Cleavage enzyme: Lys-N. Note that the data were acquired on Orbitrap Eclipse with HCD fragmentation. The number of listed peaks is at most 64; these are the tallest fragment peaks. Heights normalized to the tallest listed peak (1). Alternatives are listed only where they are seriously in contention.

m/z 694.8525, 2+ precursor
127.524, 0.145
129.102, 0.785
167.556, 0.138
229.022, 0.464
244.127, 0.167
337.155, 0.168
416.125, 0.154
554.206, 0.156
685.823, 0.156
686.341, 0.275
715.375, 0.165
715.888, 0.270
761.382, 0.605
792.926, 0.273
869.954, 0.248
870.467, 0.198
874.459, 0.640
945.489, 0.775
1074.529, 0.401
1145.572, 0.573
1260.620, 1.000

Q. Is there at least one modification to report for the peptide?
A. None to report.

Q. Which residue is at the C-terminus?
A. Glutamate, written E.

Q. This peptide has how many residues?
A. A total of 12 residues.

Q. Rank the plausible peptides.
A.
1. KDAEALSQRLEE - 0.99

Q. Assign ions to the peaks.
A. {"244.127": "b2", "686.341": "precursor-NH3(2+)", "715.375": "b7", "761.382": "y6", "874.459": "y7", "945.489": "y8", "1074.529": "y9", "1145.572": "y10", "1260.620": "y11"}

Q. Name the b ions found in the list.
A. b2 and b7.

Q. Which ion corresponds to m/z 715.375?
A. m/z 715.375 is b7: the first 7 residues (KDAEALS), charge 1+.

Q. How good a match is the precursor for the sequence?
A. Theoretical m/z = 694.8544, thus error = -2.8 ppm.